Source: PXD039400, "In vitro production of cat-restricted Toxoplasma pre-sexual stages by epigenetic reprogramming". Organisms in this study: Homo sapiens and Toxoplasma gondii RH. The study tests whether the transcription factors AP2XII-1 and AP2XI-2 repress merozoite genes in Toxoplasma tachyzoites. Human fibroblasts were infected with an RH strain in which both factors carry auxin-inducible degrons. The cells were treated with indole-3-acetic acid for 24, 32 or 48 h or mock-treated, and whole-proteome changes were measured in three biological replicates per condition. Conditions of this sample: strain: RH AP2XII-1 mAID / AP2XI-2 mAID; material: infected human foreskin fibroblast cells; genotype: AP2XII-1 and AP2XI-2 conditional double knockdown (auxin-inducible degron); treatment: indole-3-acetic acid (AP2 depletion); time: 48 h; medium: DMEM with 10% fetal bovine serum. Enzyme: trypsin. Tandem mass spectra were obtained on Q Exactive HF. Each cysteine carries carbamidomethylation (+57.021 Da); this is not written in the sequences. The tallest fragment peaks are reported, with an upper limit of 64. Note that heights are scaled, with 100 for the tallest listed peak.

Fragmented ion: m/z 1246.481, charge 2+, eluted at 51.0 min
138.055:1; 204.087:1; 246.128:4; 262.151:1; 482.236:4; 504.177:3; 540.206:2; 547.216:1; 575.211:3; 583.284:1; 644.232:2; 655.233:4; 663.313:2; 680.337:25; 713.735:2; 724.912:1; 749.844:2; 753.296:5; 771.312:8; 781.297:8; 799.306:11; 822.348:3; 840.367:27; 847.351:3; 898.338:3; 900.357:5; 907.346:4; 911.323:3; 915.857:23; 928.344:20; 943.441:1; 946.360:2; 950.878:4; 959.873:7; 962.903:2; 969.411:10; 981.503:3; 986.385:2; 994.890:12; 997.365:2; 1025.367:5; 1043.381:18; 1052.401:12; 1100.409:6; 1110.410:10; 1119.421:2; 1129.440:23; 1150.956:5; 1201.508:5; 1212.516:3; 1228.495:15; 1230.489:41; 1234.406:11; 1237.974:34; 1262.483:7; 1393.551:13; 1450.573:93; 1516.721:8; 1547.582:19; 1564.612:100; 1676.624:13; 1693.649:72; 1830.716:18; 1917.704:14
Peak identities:
ion	m/z
y2	262.151
y4	482.236
y5	583.284
y6	680.337
y7	840.367
y8	969.411
y9	1129.440
y10	1230.489
y11	1393.551
y12	1450.573
y13	1564.612
y14	1693.649
y15	1830.716
y15++	915.857
y17++	994.890
y18++	1052.401
b4	504.177
b5	575.211
b7	799.306
b8	928.344
b11	1262.483
y6-NH3	663.313
y7-H2O	822.348
y13-NH3	1547.582
y14-NH3	1676.624
y15-NH3++	907.346
y17-NH3++	986.385
b6-H2O	644.232
b7-H2O	781.297
b9-NH3	1025.367
b17-NH3++	997.365
a2	246.128
a5	547.216
a7	771.312
a8	900.357
precursor-NH3++	1237.974
Match: CIDDASHENGYTCECPTGYSR (very strong, 99%)
Modifications: only the fixed ones | Intensity explained: 81%